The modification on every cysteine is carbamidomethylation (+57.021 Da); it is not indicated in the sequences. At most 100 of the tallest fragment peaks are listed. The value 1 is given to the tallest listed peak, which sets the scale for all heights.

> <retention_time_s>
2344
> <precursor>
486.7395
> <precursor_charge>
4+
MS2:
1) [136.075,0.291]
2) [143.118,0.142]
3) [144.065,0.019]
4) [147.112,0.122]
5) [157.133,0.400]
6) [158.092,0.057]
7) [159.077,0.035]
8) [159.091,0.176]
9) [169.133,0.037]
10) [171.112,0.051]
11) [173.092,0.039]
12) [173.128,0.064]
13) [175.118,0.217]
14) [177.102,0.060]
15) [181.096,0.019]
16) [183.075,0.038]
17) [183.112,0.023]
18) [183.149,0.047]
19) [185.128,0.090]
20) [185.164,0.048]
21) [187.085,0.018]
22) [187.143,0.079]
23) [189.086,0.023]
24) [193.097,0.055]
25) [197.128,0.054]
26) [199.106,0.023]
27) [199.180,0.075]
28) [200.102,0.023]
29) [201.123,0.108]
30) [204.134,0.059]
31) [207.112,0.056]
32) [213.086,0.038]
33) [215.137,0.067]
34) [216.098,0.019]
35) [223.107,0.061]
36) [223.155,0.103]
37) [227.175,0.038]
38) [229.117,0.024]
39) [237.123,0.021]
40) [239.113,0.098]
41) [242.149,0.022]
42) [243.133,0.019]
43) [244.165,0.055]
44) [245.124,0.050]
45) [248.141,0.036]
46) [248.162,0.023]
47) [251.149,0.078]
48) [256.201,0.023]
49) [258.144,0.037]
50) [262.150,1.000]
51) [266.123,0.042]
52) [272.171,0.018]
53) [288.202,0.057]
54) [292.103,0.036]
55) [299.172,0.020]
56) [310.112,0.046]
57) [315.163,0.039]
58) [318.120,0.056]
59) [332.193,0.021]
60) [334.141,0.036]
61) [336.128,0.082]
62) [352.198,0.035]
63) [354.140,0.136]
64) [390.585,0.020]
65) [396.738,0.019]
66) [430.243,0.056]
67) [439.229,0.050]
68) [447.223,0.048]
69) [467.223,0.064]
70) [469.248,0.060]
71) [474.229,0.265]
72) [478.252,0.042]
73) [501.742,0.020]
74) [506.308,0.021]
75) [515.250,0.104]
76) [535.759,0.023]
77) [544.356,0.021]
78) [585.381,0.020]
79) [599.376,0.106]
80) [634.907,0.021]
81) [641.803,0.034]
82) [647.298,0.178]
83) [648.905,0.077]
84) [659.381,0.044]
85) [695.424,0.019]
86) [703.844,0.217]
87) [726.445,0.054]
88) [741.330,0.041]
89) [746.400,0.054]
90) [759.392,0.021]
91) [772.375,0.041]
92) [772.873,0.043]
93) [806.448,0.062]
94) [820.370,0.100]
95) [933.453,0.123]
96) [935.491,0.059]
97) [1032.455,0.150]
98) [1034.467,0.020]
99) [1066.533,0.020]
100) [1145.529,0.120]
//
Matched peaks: y(1) 175.118, y(2) 262.150, y(4) 474.229, y(8)²⁺ 501.742, y(10)²⁺ 647.298, y(11)²⁺ 703.844, y(12)²⁺ 772.375, y(12)³⁺ 515.250, b(2) 185.128, y(1)-NH3 158.092, y(2)-NH3 245.124, a(2) 157.133, int. QA 200.102, int. LD-CO 201.123, int. DP 213.086, int. HI-CO 223.155, int. LD 229.117, int. TH 239.113, int. HI 251.149, int. DTH-H2O 336.128, int. THI 352.198, int. DTH 354.140, int. LDTH 467.223, imm(Y) 136.075, imm(W) 159.091, y(12)²⁺ 13C 772.873
First choice: ALDTHIYQAWRDPDSR 99%
Molecular formula: C85H126N26O27
Calculated monoisotopic mass: 1942.9286 Da
Precursor mass error: +0.2 ppm
Backbone bonds with an ion: 8 of 15
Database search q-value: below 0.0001
Taxon: Phaeodactylum tricornutum
Neutral mass: 1942.929 Da
Order not fixed by the main ion series: A1-L2, D3-T4, Y7-Q8, A9-D12, P13-D14

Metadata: Species sampled: Phaeodactylum tricornutum. Conditions of this sample: material: cells. Proteins were digested with trypsin. MS instrument: Q Exactive Plus.